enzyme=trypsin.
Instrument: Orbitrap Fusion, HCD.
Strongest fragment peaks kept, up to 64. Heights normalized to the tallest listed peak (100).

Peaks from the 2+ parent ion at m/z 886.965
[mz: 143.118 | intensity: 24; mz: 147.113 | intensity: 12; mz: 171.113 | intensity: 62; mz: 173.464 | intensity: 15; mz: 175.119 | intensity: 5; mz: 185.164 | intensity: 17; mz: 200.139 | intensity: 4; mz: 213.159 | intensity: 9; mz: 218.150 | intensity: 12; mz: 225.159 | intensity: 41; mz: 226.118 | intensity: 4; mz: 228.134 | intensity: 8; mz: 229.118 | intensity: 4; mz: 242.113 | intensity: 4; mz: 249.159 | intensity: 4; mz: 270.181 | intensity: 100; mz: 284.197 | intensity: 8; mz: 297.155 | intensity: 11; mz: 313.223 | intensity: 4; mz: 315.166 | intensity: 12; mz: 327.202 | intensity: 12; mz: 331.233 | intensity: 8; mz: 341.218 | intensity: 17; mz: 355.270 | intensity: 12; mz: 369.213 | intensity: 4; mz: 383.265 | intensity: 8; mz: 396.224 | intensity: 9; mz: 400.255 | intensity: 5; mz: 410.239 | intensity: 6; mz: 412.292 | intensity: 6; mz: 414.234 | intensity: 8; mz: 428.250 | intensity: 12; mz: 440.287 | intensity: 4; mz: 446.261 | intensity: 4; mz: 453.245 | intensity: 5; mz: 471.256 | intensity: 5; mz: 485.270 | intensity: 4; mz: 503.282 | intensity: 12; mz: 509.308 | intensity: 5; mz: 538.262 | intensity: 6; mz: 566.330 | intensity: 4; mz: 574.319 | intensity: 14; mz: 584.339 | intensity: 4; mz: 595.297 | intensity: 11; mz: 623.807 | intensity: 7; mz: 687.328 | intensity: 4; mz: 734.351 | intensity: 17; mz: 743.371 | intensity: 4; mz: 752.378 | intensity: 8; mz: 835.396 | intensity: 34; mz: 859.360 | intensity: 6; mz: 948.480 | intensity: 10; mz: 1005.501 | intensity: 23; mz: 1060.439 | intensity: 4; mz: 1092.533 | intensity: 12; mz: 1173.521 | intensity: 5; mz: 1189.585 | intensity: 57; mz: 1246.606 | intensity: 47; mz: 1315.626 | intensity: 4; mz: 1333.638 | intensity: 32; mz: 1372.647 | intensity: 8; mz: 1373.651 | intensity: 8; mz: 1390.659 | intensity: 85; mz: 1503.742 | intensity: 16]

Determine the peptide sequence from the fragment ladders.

A neutral mass of 1771.915 Da follows from the precursor at m/z 886.965 with charge 2+.

y ladder from the C-terminus, baseline water + proton = 19.018:
y1 147.113: +128.095 = K
y2 218.150: +71.037 = A
y3 331.233: +113.083 = L/I
y4 446.261: +115.028 = D
y5 503.282: +57.021 = G
y6 574.319: +71.037 = A
y7 734.351: +160.032 = C(+57.02)
y8 835.396: +101.045 = T
y9 948.480: +113.084 = L/I
y10 1005.501: +57.021 = G
y11 1092.533: +87.032 = S
y12 1189.585: +97.052 = P
y13 1246.606: +57.021 = G
y14 1333.638: +87.032 = S
y15 1390.659: +57.021 = G
y16 1503.742: +113.083 = L/I
Intact peptide (MH+) less the final y ion: 269.18 = a gap, perhaps L/I + R

The b series is read from the N-terminus and starts from a proton (1.007):
b2 171.113: +170.106 = a gap, perhaps A + V, or G + L/I
b3 270.181: +99.068 = V
b4 383.265: +113.084 = L/I
b5 440.287: +57.022 = G
b7 584.339: +144.052 = a gap, perhaps G + S

What the steps support is <gap 170.106>VLGSGPSGLTC(+57.02)AGDLAK; they leave the rest open. L = Leu or Ile.

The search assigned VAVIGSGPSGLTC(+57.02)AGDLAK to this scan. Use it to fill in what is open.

- VA: calculated 170.106, observed 170.106
Whole peptide: calculated 1771.914 Da, measured 1771.915.

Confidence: 99%
Fragment assignments: b3 at 270.18 | y15 at 1390.66 | b2 at 171.11 | y12 at 1189.59 | y13 at 1246.61 | y8 at 835.40 | y14 at 1333.64 | a2 at 143.12 | y10 at 1005.50 | internal-VI-CO at 185.16 | internal-AVIG at 341.22 | y7 at 734.35 | y16 at 1503.74 | y6 at 574.32 | y5 at 503.28 | a4 at 355.27 | internal-IGSG at 315.17 | y4-H2O at 428.25 | y1 at 147.11 | y2 at 218.15 | y11 at 1092.53 | y12^2 at 595.30 | y9 at 948.48 | internal-VI at 213.16 | y15-H2O isotope at 1373.65 | y3 at 331.23 | y15-H2O at 1372.65 | y16^2 at 752.38 | b4 at 383.27 | internal-AVI at 284.20 | y13^2 at 623.81 | y11-NH3^2 at 538.26 | a5 at 412.29 | b6-H2O at 509.31 | y15-NH3^2 at 687.33 | internal-SGP at 242.11 | b7-H2O at 566.33 | b5 at 440.29 | y5-H2O at 485.27 | y16-H2O^2 at 743.37 | internal-DL at 229.12 | y14-H2O at 1315.63 | y2-H2O at 200.14 | b7 at 584.34 | y4 at 446.26 | y3-H2O at 313.22